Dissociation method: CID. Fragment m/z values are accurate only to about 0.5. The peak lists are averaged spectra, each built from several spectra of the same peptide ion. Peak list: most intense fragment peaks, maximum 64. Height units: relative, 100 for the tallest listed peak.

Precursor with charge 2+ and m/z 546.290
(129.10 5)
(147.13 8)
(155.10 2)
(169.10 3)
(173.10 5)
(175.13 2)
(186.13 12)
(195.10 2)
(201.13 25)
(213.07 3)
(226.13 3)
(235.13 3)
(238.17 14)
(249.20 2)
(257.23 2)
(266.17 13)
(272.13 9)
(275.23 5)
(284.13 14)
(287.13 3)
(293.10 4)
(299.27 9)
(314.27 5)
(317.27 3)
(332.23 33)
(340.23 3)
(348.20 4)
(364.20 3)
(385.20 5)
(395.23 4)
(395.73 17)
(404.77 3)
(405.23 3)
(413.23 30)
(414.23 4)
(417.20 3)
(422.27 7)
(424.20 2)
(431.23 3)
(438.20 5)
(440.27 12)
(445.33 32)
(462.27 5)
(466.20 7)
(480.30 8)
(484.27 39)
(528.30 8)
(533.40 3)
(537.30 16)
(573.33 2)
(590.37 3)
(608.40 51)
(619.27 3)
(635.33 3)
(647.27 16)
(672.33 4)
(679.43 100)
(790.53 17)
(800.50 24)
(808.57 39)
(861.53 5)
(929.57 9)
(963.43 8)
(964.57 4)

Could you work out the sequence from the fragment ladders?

The precursor m/z of 546.290 at charge 2+ translates to a neutral mass of 1090.565 Da.

Beginning at water plus a proton (19.018), read the y ions from the C-terminus:
y1 147.13: +128.11 = K/Q
y2 275.23: +128.10 = K/Q
y3 332.23: +57.00 = G
y4 445.33: +113.10 = L/I
y5 608.40: +163.07 = Y
y6 679.43: +71.03 = A
y7 808.57: +129.14 = E
The last y ion falls 283.00 short of MH+, which corresponds to possibly P + W (order not shown)

Reading the b ions from the N-terminus, with a proton (1.007) as the start:
b2 213.07: +212.06 = possibly D + P, or L/I + V (order not shown)
b3 284.13: +71.06 = A
b4 413.23: +129.10 = E
b5 484.27: +71.04 = A
b6 647.27: +163.00 = Y

So far the sequence reads (212.06 Da)AEAYLG(K/Q)(K/Q), with masses in place of the unread parts. Any L could be I.

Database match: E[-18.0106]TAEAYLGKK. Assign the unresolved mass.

The gap of 212.06 is E[-18.0106]T, calculated 212.080.
Its calculated mass is 1090.566 Da, and the precursor gives 1090.565.

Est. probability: 99%
Interpreted peaks:
679.43,y6
608.40,y5
808.57,y7
484.27,b5
332.23,y3
445.33,y4
413.23,b4
790.53,y7-H2O
395.73,y7-H2O 2+
647.27,b6
537.30,precursor-H2O 2+
284.13,b3
266.17,b3-H2O
440.27,y8 2+
963.43,y9-NH3
147.13,y1
466.20,b5-H2O
314.27,y3-H2O
129.10,y1-H2O
861.53,y8-H2O
275.23,y2
385.20,a4
964.57,y9-NH3 13C
414.23,b4 13C
395.23,b4-H2O
590.37,y5-H2O
404.77,y7 2+
340.23,y6 2+
619.27,a6
213.07,b2
257.23,y2-H2O
195.10,b2-H2O